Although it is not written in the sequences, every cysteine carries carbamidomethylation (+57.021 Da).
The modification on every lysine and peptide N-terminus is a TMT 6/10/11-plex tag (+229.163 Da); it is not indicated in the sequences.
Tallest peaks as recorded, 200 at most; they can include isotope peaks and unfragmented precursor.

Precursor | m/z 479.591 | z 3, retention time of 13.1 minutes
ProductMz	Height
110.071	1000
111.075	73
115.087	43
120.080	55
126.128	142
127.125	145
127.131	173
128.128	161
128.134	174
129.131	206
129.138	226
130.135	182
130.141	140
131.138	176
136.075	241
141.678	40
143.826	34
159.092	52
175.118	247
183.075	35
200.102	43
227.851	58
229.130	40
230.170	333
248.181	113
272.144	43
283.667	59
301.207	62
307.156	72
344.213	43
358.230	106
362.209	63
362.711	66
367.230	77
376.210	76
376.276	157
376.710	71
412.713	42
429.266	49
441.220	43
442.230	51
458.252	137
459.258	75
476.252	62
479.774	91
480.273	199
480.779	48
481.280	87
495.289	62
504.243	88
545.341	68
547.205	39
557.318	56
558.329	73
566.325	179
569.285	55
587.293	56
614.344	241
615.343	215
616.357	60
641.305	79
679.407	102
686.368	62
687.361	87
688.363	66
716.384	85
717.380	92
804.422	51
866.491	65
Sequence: QAAGGHVEPWR (99%)
Mods: only the fixed ones
Calculated mass: 1435.7523 Da
Matched intensity: 58%
Bonds covered: 8 of 10
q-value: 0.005
Protein match: IgGFc-binding protein (FCGBP, Q9Y6R7)
Taxon: Homo sapiens
Observed mass: 1435.751 Da
Cleavage: one end was not made by the enzyme
Order not fixed by the main ion series: A3-G4, P9-W10
Peak assignments: 110.071 [immonium H], 230.170 [intact tag], 175.118 [y1], 614.344 [b5], 129.138 [tag reporter], 129.131 [tag reporter], 130.135 [tag reporter], 131.138 [tag reporter], 128.134 [tag reporter], 127.131 [tag reporter], 128.128 [tag reporter], 127.125 [tag reporter], 126.128 [tag reporter], 130.141 [tag reporter], 458.252 [y3], 358.230 [b1], 376.210 [b6²⁺], 459.258 [y3 M+1], 111.075 [immonium H M+1], 376.710 [b6²⁺ M+1], 686.368 [y5], 587.293 [y4], 557.318 [b4], 569.285 [y4-H2O], 159.092 [immonium W], 429.266 [b2], 200.102 [int(AAG)], 441.220 [y3-NH3]

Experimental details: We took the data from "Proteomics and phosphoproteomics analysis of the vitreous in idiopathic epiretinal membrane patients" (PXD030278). The sample comes from Homo sapiens. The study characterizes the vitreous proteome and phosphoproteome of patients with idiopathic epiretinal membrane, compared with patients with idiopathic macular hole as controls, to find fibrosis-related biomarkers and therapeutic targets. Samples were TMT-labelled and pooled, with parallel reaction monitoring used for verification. Protease: trypsin. Spectra were acquired by HCD fragmentation; the instrument was Orbitrap Exploris 480.